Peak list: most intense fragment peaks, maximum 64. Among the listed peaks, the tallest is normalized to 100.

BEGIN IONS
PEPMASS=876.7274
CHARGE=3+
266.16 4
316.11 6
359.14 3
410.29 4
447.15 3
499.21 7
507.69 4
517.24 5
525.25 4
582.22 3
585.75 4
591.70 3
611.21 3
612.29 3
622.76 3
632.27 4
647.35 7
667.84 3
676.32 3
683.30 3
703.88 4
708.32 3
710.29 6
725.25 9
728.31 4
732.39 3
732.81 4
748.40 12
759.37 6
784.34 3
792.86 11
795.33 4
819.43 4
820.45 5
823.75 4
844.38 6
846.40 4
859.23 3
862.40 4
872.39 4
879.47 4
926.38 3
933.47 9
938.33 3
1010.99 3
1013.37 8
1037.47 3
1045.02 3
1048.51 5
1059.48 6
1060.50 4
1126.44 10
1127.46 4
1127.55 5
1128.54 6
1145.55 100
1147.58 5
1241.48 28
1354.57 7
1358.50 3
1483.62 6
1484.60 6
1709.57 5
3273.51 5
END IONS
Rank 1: ADEMYDKC[Carbamidomethyl]IDLEPDNATTYVHK - very strong
Elemental formula: C112H170N28O41S2 | Calculated mass: 2627.1520 Da | Precursor mass error: +3.2 ppm | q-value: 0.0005 | Stretches of unproven order: A1-E3, Y5-D6, K7-C8, T18-K22
Fragment annotation:
b3 316.11
b4 447.15
DKC[Carbamidomethyl]I internal 517.24
y5 647.35
b6 725.25
y6 748.40
y7 819.43
y8 933.47
b8 1013.37
y9 1048.51
b9 1126.44
y10-H2O 1127.55
y10-NH3 1128.54
y10 1145.55
b10 1241.48
b11 1354.57
b12 1483.62

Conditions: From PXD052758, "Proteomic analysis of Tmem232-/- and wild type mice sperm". Sample source (organism): Mus musculus. Conditions of this sample: material: sperm from caudal epididymis; time: 8 weeks old; multiplexed genotypes: Tmem232 knockout and wild type. Peptides were produced with trypsin as the protease. Instrument for these spectra: timsTOF Pro. Peaks come from MaxQuant's processed lists, in which most multiply charged fragments are given as 1+.